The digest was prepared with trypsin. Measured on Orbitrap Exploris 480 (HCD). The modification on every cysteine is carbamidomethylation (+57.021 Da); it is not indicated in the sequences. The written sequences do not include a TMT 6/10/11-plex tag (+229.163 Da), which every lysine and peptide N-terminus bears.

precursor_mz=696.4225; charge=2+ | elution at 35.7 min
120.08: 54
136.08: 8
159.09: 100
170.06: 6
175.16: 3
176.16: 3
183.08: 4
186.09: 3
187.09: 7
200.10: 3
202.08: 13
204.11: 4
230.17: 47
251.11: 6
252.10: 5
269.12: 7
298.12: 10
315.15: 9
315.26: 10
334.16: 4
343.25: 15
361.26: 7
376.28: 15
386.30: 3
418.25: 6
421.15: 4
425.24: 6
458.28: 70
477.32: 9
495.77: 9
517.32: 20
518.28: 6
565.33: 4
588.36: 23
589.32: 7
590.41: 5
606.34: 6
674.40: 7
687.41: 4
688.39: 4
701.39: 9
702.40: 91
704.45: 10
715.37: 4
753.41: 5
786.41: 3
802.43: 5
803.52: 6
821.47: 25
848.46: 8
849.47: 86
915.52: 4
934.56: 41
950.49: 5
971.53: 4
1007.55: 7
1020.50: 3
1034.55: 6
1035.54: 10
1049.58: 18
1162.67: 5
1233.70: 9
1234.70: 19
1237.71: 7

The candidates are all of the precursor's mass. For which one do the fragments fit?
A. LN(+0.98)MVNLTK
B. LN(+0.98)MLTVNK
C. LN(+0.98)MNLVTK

Which one? A, LN(+0.98)MVNLTK. The number of matched b and y ions is 13 for A, 8 for B and 9 for C.

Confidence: very strong
Annotated peaks:
- y1, 376.28
- y2, 477.32
- y3, 590.41
- y4, 704.45
- y5, 803.52
- y6, 934.56
- y7, 1049.58
- b1, 343.25
- b2, 458.28
- b3, 589.32
- b4, 688.39
- b5, 802.43
- b6, 915.52
- a1, 315.26
- prec-H2O^2, 687.41
- cleaved tag, 230.17